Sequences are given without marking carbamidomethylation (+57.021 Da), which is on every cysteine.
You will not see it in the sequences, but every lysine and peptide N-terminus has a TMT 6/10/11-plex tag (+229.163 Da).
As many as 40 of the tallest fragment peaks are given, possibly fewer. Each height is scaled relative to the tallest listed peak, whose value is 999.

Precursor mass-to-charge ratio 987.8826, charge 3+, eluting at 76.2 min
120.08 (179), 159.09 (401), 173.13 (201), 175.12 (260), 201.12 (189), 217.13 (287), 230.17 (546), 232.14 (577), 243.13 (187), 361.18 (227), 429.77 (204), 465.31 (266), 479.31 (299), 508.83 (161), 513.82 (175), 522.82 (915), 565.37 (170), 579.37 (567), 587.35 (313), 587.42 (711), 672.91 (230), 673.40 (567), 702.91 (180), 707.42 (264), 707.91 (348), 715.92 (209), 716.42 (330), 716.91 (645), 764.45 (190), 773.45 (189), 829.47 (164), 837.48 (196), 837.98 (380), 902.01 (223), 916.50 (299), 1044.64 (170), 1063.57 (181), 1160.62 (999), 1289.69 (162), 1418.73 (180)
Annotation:
- y10, 1160.62
- b6^2, 522.82
- b1, 587.42
- y2, 232.14
- b7^2, 579.37
- cleaved tag, 230.17
- immonium W, 159.09
- b9^2 13C, 716.42
- y5, 587.35
- b5^2, 479.31
- y8, 916.50
- y1, 175.12
- y3, 361.18
- b9^2, 715.92
- b4^2, 429.77
- int(SL-CO), 173.13
- int(SL), 201.12
- int(LE), 243.13
- y9, 1063.57
- immonium F, 120.08
- b6-H2O^2, 513.82
- b6, 1044.64
- y7, 829.47
Assignment: KPSSVSLWSLEQPFSIELIEGR isolated at M+1
Probability: 0.45
Other possibilities: KPSSVSLWSLEQ[Deamidated]PFSIELIEGR (0.40)
Observed mass: 2960.626 Da (M+1 peak)

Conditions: The biological source of the sample is Mus musculus. The sample: material: CD4+ T cell blasts; extract: streptavidin affinity purification; mixed: p110δ-AviTag vs control pull-down, unstimulated vs TCR-stimulated. Protein digestion was performed with trypsin. The instrument was Q Exactive Plus, and the fragmentation method was HCD.